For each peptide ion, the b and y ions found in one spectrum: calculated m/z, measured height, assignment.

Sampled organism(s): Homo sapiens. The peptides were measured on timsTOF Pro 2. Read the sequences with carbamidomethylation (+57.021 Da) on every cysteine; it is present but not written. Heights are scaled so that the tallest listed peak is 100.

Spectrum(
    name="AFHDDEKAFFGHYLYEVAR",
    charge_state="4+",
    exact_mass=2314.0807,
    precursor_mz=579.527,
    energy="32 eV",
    peak_mz=np.array([345.224,356.172,422.185,457.243,457.704,471.199,474.267,525.772,531.238,554.283,586.226,627.817,633.283,637.330,701.351,701.812,715.268,736.870,750.414,843.363,865.438,913.478,914.400,980.465,985.939,1050.537,1061.469,1107.558,1254.627,1265.559]),
    RelativeIntensity=np.array([35,38,39,30,23,36,84,33,50,22,27,63,41,100,30,33,40,57,92,23,31,43,34,9,56,26,32,18,4,24]),
    label=["y3","b3","b7 2+","y7 2+","b8 2+","b4","y4","y8 2+","b9 2+","y9 2+","b5","y10 2+","b11 2+","y5","y11 2+","b12 2+","b6","y12 2+","y6","b7","y14 2+","y7","b8","y16 2+","b16 2+","y8","b9","y9","y10","b11"]
)

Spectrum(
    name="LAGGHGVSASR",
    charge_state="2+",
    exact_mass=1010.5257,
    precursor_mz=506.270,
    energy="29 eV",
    peak_mz=np.array([262.151,420.220,436.230,493.252,519.289,576.310,592.320,713.369,750.389,770.390,827.412,898.449]),
    RelativeIntensity=np.array([42,57,40,35,20,100,24,29,6,13,51,56]),
    label=["y2","y4","b5","b6","y5","y6","b7","y7","b9","y8","y9","y10"]
)

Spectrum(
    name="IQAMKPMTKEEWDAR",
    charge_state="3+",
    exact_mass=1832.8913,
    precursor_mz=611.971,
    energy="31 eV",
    peak_mz=np.array([242.150,246.156,313.187,361.183,444.228,517.749,547.262,579.804,583.269,631.795,669.375,676.305,695.843,737.365,761.363,794.879,796.882,800.416,805.348,860.911,933.442,1029.558,1034.490,1165.531,1262.583,1390.678]),
    RelativeIntensity=np.array([64,72,69,76,44,64,57,28,45,100,37,71,61,47,61,70,88,7,97,73,34,36,27,40,37,16]),
    label=["b2","y2","b3","y3","b4","y8 2+","y4","b10 2+","y9 2+","y10 2+","b6","y5","y11 2+","b12 2+","y12 2+","b13 2+","y13 2+","b7","y6","y14 2+","y7","b9","y8","y9","y10","y11"]
)

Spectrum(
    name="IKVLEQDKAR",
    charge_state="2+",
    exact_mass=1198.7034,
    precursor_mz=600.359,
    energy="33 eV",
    peak_mz=np.array([242.186,341.255,374.251,489.278,617.337,711.440,746.379,859.463,958.532,1025.599,1086.627]),
    RelativeIntensity=np.array([36,45,13,23,19,29,36,41,100,19,6]),
    label=["b2","b3","y3","y4","y5","b6","y6","y7","y8","b9","y9"]
)

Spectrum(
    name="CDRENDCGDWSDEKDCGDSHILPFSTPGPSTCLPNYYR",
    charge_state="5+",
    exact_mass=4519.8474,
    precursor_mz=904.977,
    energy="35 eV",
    peak_mz=np.array([338.182,356.674,561.209,587.271,615.289,635.798,712.341,712.835,790.278,825.425,950.309,985.456,985.477,1021.849,1086.504,1270.589,1276.461,1333.003,1424.663]),
    RelativeIntensity=np.array([36,100,12,26,13,38,86,44,11,53,48,27,35,45,37,18,33,37,12]),
    label=["y2","y5 2+","b4","y9 2+","y4","y10 2+","y5","y12 2+","b6","y6","b7","y7","y17 2+","b16 2+","y8","y10","b21 2+","b22 2+","y12"]
)

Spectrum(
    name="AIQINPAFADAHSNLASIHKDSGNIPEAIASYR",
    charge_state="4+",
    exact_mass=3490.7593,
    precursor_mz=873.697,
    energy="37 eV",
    peak_mz=np.array([313.187,426.271,453.738,510.280,540.314,609.336,680.373,760.889,809.415,855.472,906.468,929.476,986.505,1019.552,1078.558,1122.074,1190.604,1190.616,1226.122,1283.636,1319.154,1392.675,1476.734]),
    RelativeIntensity=np.array([46,30,36,46,52,30,20,100,15,22,35,32,45,23,4,45,26,9,31,27,21,9,17]),
    label=["b3","b4","y8 2+","y9 2+","b5","y5","y6","y14 2+","y7","b8","y8","y17 2+","b19 2+","y9","y20 2+","y21 2+","y22 2+","y11","y23 2+","y24 2+","y25 2+","y13","y28 2+"]
)

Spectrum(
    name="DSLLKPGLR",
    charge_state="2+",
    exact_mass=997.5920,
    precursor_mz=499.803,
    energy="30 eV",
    peak_mz=np.array([316.150,345.224,442.277,557.329,570.372,654.382,683.456,796.540,883.572]),
    RelativeIntensity=np.array([14,18,100,16,86,10,39,6,9]),
    label=["b3","y3","y4","b5","y5","b6","y6","y7","y8"]
)